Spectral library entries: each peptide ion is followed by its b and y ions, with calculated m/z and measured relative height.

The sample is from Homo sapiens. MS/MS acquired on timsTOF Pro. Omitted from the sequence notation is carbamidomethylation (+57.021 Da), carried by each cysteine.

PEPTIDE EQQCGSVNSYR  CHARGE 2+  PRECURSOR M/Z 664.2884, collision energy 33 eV
#1 258.11 | 999 b2
#2 539.26 | 959 y4
#3 725.36 | 848 y6
#4 782.38 | 757 y7
#5 1070.47 | 626 y9
#6 942.41 | 596 y8
#7 638.33 | 545 y5

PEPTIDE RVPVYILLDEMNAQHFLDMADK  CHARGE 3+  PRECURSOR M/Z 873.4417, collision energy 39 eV
#1 421.27 | 999 b7²⁺
#2 1236.61 | 617 b21²⁺
#3 1104.51 | 471 y9
#4 775.34 | 449 y13²⁺
#5 890.46 | 449 b15²⁺
#6 452.30 | 435 b4
#7 588.28 | 422 y10²⁺
#8 728.45 | 409 b6
#9 757.91 | 409 b13²⁺
#10 1143.57 | 409 b19²⁺
#11 832.86 | 400 y14²⁺
#12 1078.05 | 395 b18²⁺
#13 615.36 | 391 b5
#14 579.24 | 360 y5
#15 464.22 | 333 y4
#16 976.46 | 289 y8
#17 1069.64 | 266 b9
#18 841.53 | 244 b7
#19 964.00 | 102 b16²⁺
#20 1329.72 | 40 b11

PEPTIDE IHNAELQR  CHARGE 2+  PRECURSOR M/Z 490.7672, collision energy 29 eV
#1 730.38 | 999 y6
#2 545.30 | 334 y4
#3 303.18 | 261 y2
#4 616.34 | 258 y5
#5 251.15 | 188 b2
#6 678.36 | 178 b6
#7 867.44 | 158 y7
#8 365.19 | 135 b3
#9 565.27 | 126 b5
#10 416.26 | 85 y3

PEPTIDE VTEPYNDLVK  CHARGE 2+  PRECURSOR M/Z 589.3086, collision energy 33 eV
#1 848.45 | 999 y7
#2 474.29 | 377 y4
#3 588.34 | 356 y5
#4 751.40 | 286 y6
#5 359.27 | 237 y3
#6 977.49 | 216 y8
#7 1078.54 | 99 y9

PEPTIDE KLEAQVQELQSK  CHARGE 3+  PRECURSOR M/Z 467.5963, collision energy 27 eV
#1 570.32 | 999 b5
#2 926.49 | 580 b8
#3 475.29 | 568 y4
#4 732.39 | 550 y6
#5 442.27 | 532 b4
#6 831.46 | 425 y7
#7 604.33 | 401 y5
#8 669.39 | 365 b6
#9 371.23 | 305 b3
#10 362.20 | 60 y3

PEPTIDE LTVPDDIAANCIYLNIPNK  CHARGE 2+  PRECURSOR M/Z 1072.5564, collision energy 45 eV
#1 358.21 | 999 y3
#2 698.42 | 473 y6
#3 585.34 | 376 y5
#4 641.31 | 349 b6
#5 825.44 | 327 b8
#6 861.48 | 312 y7
#7 471.29 | 295 y4
#8 754.40 | 267 b7
#9 261.16 | 242 y2
#10 1390.71 | 193 y12
#11 896.47 | 192 b9
#12 526.29 | 180 b5
#13 215.14 | 163 b2
#14 1248.64 | 156 y10
#15 1170.55 | 150 b11
#16 1673.82 | 113 b15
#17 411.26 | 107 b4
#18 1283.63 | 101 b12
#19 1319.68 | 101 y11
#20 974.57 | 100 y8
#21 1134.60 | 86 y9
#22 1503.80 | 64 y13
#23 1446.69 | 41 b13
#24 1010.52 | 17 b10
#25 1559.78 | 17 b14

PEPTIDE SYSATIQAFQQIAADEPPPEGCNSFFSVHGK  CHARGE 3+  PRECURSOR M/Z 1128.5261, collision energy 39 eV
#1 781.86 | 999 y14²⁺
#2 987.94 | 672 y18²⁺
#3 1023.45 | 644 y19²⁺
#4 620.28 | 639 y11²⁺
#5 894.90 | 606 y16²⁺
#6 733.33 | 513 y13²⁺
#7 1437.68 | 470 y26²⁺
#8 830.38 | 420 y15²⁺
#9 751.36 | 415 b7
#10 409.17 | 410 b4
#11 821.43 | 404 y7
#12 1381.14 | 377 y25²⁺
#13 1338.67 | 371 b12
#14 623.30 | 366 b6
#15 341.19 | 349 y3
#16 969.47 | 328 b9
#17 1317.11 | 240 y24²⁺
#18 510.22 | 169 b5
#19 527.29 | 158 y5